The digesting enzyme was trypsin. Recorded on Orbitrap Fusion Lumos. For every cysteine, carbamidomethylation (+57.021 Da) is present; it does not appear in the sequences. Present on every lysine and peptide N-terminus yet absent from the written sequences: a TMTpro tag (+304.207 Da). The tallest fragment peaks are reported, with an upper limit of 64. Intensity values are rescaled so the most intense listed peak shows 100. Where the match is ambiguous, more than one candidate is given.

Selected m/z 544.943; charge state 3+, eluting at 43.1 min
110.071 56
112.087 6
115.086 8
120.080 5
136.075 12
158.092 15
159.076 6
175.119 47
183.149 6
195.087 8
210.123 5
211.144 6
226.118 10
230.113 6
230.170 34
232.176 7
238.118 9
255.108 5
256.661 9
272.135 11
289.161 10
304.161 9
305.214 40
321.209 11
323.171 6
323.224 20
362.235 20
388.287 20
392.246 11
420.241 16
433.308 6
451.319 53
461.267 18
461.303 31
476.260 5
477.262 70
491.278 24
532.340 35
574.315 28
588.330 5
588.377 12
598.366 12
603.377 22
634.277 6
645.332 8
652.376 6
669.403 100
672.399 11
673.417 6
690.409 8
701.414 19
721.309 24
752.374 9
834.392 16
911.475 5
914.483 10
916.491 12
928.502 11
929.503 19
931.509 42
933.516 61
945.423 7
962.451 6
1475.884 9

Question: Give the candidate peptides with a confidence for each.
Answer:
1. GDPPQLSNSEER (prob. 0.99)

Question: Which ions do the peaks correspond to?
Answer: 477.26 (b2); 175.12 (y1); 305.21 (whole tag); 574.32 (b3); 721.31 (y6); 362.24 (b1); 834.39 (y7); 158.09 (y1-NH3); 304.16 (y2); 945.42 (y8-NH3); 634.28 (y5); 962.45 (y8); 112.09 (immonium R-NH3); 323.17 (int(PPQ))

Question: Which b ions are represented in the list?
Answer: b1, b2 and b3.

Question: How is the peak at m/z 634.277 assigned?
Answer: m/z 634.277 = y5; the last 5 residues (NSEER), charge 1+.

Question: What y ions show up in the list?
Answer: y1, y2, y5, y6, y7 and y8.

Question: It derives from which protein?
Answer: Dual specificity mitogen-activated protein kinase kinase 4 (Map2k4, P47809), residues 321 to 332.